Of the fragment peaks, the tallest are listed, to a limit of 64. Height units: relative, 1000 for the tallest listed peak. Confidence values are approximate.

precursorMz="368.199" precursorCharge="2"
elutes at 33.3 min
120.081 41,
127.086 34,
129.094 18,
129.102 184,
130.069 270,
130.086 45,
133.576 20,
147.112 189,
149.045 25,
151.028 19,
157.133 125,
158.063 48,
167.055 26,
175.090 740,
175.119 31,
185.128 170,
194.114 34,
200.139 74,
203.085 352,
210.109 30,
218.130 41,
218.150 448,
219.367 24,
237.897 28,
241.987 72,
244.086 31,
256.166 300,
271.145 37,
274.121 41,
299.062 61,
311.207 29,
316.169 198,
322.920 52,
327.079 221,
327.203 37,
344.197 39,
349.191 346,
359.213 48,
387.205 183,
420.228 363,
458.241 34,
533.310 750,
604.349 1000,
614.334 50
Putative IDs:
- MALAMAK - 0.99
Explained intensity: 80% | Backbone bonds with an ion: 6 of 6
Interpreted peaks:
120.081 41 "?",
127.086 34 "?",
129.094 18 "?",
129.102 184 "y1-H2O",
130.069 270 "?",
130.086 45 "y1-NH3",
133.576 20 "?",
147.112 189 "y1",
149.045 25 "?",
151.028 19 "?",
157.133 125 "internal AL-CO",
158.063 48 "?",
167.055 26 "?",
175.090 740 "a2",
175.119 31 "?",
185.128 170 "internal AL",
194.114 34 "?",
200.139 74 "y2-H2O",
203.085 352 "b2",
210.109 30 "?",
218.130 41 "?",
218.150 448 "y2",
219.367 24 "?",
237.897 28 "?",
241.987 72 "?",
244.086 31 "?",
256.166 300 "internal ALA",
271.145 37 "?",
274.121 41 "internal AMA",
299.062 61 "?",
311.207 29 "?",
316.169 198 "b3",
322.920 52 "?",
327.079 221 "?",
327.203 37 "?",
344.197 39 "?",
349.191 346 "y3",
359.213 48 "a4",
387.205 183 "b4",
420.228 363 "y4",
458.241 34 "?",
533.310 750 "y5",
604.349 1000 "y6",
614.334 50 "?"

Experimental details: Source species: Homo sapiens. The protease here was trypsin. These are HCD spectra.